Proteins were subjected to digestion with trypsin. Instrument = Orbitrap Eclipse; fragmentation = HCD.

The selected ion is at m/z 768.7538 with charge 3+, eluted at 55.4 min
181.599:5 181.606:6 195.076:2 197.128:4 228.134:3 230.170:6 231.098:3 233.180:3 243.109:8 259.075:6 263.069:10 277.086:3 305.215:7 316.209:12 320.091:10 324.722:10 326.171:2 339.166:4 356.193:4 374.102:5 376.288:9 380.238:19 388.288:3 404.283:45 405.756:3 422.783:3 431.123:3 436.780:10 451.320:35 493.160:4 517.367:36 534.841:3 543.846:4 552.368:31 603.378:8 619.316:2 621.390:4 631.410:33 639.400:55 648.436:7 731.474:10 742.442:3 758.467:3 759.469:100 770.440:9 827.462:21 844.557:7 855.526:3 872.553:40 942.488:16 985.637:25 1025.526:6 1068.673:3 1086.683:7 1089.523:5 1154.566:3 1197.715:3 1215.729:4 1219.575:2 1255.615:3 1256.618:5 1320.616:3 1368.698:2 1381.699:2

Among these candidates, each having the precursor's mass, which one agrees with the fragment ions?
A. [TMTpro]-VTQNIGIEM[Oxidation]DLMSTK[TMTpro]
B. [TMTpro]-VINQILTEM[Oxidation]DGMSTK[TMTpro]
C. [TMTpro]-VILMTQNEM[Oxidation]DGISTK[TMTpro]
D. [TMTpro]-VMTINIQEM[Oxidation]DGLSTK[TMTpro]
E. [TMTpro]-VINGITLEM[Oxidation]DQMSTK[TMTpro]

B = [TMTpro]-VINQILTEM[Oxidation]DGMSTK[TMTpro]. Number of matched b and y ions: 5 for A, 15 for B, 5 for C, 4 for D and 7 for E.

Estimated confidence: near certain
Fragment ions:
ion	m/z
b4	759.469
y3	639.400
b1	404.283
b5	872.553
b2	517.367
y1	451.320
b3	631.410
y2	552.368
b6	985.637
y5	827.462
y6	942.488
internal-M[Oxidation]D	263.069
a4	731.474
internal-M[Oxidation]DG	320.091
y4	770.440
a1	376.288
internal-NQ	243.109
intact tag	305.215
b7	1086.683
a5	844.557
y7-CH4SO	1025.526
internal-EM[Oxidation]-H2O	259.075
y7	1089.523
y9-CH4SO+i	1256.618
y3-H2O	621.390
internal-INQ	356.193
internal-TEM[Oxidation]D	493.160
b8	1215.729
internal-IN	228.134
b5-NH3	855.526
internal-TE	231.098
y9-CH4SO	1255.615
b7-H2O	1068.673
y8-CH4SO	1154.566
b4-NH3	742.442
b8-H2O	1197.715
internal-EM[Oxidation]	277.086
y10-CH4SO	1368.698